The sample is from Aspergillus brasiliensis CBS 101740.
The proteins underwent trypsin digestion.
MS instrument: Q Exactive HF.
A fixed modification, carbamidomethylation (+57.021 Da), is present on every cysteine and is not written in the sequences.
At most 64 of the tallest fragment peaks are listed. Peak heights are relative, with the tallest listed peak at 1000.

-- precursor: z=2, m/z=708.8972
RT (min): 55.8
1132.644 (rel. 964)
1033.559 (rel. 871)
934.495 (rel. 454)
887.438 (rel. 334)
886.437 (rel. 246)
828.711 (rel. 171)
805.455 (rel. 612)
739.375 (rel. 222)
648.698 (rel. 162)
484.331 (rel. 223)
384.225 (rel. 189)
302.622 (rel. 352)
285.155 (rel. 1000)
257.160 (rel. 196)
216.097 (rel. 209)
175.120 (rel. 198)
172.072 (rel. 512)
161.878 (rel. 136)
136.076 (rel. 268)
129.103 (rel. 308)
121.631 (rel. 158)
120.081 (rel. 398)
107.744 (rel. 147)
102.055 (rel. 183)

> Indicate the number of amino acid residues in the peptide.
Its length is 13 residues.

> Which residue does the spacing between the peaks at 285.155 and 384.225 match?
The two peaks differ by 99.070; this matches valine (V), residue mass 99.068.

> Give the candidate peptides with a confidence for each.
NGIVVESYAPIVR (prob. 0.99)

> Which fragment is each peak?
175.120 y(1) | 484.331 y(4) | 805.455 y(7) | 934.495 y(8) | 1033.559 y(9) | 1132.644 y(10) | 172.072 b(2) | 285.155 b(3) | 384.225 b(4) | 257.160 a(3) | 102.055 Imm-E | 136.076 Imm-Y

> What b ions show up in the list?
b2, b3 and b4.